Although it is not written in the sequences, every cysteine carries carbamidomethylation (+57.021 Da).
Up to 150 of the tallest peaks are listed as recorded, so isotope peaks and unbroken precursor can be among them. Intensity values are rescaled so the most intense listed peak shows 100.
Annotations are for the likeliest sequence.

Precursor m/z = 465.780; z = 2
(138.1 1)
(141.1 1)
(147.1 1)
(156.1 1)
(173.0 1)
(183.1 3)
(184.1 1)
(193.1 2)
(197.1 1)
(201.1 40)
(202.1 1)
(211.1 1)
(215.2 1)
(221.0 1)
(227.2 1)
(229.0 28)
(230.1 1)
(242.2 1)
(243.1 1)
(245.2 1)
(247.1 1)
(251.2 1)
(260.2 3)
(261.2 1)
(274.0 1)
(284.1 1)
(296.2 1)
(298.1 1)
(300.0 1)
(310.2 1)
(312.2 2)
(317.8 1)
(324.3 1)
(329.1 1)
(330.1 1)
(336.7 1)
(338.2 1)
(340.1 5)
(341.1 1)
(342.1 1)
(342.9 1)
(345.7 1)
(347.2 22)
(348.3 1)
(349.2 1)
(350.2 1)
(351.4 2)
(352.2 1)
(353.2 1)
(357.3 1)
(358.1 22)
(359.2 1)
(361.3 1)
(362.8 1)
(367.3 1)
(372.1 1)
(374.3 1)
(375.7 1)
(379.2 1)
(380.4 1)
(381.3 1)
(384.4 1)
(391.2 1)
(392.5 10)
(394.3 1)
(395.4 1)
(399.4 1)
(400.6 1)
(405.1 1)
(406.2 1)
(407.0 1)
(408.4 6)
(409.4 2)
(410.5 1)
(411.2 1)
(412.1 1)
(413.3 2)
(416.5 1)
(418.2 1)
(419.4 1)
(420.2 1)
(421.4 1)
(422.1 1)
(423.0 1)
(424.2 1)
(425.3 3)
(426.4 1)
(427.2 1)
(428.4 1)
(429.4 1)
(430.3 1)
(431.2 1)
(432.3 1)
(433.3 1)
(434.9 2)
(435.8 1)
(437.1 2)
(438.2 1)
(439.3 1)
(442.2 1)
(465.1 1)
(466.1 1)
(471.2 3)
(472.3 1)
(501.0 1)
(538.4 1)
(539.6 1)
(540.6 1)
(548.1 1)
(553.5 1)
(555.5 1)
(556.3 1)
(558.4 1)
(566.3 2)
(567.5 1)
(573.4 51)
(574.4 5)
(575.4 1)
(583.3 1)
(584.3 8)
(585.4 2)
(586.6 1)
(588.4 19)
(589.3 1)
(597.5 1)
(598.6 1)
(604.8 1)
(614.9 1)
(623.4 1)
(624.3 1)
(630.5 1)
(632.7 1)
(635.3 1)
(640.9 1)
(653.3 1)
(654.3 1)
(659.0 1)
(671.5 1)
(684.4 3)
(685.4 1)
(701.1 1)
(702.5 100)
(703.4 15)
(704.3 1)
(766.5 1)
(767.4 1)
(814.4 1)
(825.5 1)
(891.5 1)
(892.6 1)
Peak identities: y2 +LK (260.2), y3 +S (347.2), y5 +II (573.4), y6 +E (702.5), y7++ +L (408.4), b2 +DL (229.0), b3 +E (358.1), b4 +I (471.2), b5 +I (584.3), y6-H2O (684.4), b3-H2O (340.1), b5-H2O (566.3), a2 (201.1), b3 iso1 (359.2), b4 iso1 (472.3), y5 iso1 (574.4), b5 iso1 (585.4), y6-H2O iso1 (685.4), y6 iso1 (703.4)
Assignment: DLEIISLK (near certain)
PTMs: none
Intensity explained: 71%
Backbone bonds with an ion: 6 of 7
Protein: DUF2130 domain-containing protein (mhp285, Q601B7)
Observed mass: 929.545 Da

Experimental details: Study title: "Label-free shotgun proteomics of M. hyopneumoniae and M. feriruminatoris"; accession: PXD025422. Organisms in this study: Mesomycoplasma hyopneumoniae 232 and Mycoplasma feriruminatoris. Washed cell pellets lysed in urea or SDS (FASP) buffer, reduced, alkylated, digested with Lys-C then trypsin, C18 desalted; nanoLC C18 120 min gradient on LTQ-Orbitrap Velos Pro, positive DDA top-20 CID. Recorded for this sample: strain: 232; material: cells; medium: Hayflick medium without glucose with 0.5% sodium pyruvate; time: 48 h growth. Proteins were cut into peptides with trypsin. Acquisition details: instrument LTQ Orbitrap Velos, fragmentation CID. The fragment scans are low resolution (about ±0.5 m/z).